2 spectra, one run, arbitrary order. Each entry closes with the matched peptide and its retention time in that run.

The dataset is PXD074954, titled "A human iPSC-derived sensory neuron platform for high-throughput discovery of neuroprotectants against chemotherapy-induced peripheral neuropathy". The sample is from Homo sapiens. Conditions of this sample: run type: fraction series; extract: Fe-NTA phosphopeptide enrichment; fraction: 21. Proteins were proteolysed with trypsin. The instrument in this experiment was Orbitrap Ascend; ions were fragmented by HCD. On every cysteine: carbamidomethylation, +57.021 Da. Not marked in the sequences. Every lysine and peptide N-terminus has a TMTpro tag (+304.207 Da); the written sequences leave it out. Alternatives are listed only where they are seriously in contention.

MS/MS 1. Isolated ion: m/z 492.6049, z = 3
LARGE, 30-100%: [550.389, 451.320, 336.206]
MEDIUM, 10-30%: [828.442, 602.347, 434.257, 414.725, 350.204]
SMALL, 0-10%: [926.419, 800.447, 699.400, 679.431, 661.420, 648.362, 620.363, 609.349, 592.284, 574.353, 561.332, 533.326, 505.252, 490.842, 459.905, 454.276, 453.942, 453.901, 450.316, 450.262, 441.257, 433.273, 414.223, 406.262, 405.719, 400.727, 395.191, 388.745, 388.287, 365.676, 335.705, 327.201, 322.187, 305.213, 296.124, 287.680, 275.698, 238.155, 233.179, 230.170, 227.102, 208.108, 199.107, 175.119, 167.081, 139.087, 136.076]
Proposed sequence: VT(+79.97)DPEVK - confident
Fragment assignments:
| m/z | ion |
|---|---|
| 451.320 | y1 |
| 550.389 | y2 |
| 828.442 | b5-H3PO4 |
| 602.347 | b3-H3PO4 |
| 679.431 | y3 |
| 661.420 | y3-H2O |
| 305.213 | whole tag |
| 926.419 | b5 |
| 699.400 | b4-H3PO4 |
| 275.698 | y2(2+) |
| 388.745 | y4(2+) |
Elution time: 39.1 minutes

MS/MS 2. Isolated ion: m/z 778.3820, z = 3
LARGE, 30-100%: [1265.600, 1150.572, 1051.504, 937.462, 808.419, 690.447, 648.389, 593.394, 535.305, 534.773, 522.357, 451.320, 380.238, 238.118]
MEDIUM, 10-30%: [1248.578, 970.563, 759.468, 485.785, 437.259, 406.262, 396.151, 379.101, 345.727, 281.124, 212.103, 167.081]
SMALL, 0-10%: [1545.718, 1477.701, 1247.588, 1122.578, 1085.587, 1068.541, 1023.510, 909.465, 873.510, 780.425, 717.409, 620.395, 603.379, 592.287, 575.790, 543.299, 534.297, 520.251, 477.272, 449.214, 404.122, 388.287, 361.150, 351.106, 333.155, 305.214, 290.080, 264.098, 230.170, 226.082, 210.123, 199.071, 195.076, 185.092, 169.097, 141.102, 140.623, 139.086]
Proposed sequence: TELCENVDPNS(+79.97)PAAK - confident
Fragment assignments:
| m/z | ion |
|---|---|
| 1265.600 | b8 |
| 690.447 | y4 |
| 522.357 | y2 |
| 451.320 | y1 |
| 1051.504 | b6 |
| 648.389 | b3 |
| 380.238 | y5-H3PO4(2+) |
| 534.773 | y7(2+) |
| 535.305 | b2 |
| 937.462 | b5 |
| 1150.572 | b7 |
| 593.394 | y3 |
| 808.419 | b4 |
| 379.101 | int. PNS(+79.97) |
| 345.727 | y4(2+) |
| 759.468 | y5-H3PO4 |
| 212.103 | int. PN |
| 970.563 | y7-H3PO4 |
| 485.785 | y7-H3PO4(2+) |
| 406.262 | b1 |
| 1248.578 | b8-NH3 |
| 437.259 | y6-H3PO4(2+) |
| 543.299 | y8-H3PO4(2+) |
| 873.510 | y6-H3PO4 |
| 1122.578 | a7 |
| 141.102 | int. PA-CO |
| 1068.541 | y7 |
| 305.214 | whole tag |
| 1023.510 | a6 |
| 169.097 | int. PA |
| 620.395 | a3 |
| 909.465 | a5 |
| 780.425 | a4 |
| 290.080 | int. CE |
| 1247.588 | b8-H2O |
| 592.287 | y8(2+) |
| 404.122 | int. CEN |
| 1545.718 | b11-H3PO4 |
| 1085.587 | y8-H3PO4 |
Elution time: 42.0 minutes